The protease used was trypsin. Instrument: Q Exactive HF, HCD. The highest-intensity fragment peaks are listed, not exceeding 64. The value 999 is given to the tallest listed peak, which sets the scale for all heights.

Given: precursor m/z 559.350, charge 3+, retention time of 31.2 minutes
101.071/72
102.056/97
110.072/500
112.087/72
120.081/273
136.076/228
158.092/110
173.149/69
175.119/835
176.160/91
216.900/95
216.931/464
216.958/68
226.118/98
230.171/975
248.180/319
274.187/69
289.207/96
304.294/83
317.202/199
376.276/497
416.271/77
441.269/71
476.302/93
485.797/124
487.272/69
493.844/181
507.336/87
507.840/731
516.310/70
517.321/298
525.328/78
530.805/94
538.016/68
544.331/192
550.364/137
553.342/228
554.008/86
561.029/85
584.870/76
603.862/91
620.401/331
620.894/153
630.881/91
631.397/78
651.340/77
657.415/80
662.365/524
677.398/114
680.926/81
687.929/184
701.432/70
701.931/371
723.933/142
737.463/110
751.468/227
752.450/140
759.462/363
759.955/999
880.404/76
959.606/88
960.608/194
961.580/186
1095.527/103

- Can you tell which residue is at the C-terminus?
  Arginine, symbol R.

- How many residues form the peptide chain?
  11 residues.

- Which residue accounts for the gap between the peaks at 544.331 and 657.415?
  Taking the difference yields 113.084, in agreement with leucine or isoleucine (L/I), residue mass 113.084.

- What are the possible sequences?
  (+229.16)-SVQLK(+229.16)PGAYVR
Estimated confidence: 99%

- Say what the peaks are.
  101.071 → imm. Q
112.087 → imm. R-NH3
136.076 → imm. Y
158.092 → y1-NH3
175.119 → y1
226.118 → PGA internal
230.171 → tag ion
274.187 → y2
289.207 → a1
317.202 → b1
416.271 → b2
507.840 → b5 2+
544.331 → b3
553.342 → prec-H2O 3+
584.870 → b7 2+
620.401 → b8 2+
630.881 → y9 2+
657.415 → b4
662.365 → y6
701.931 → b9 2+
751.468 → b10 2+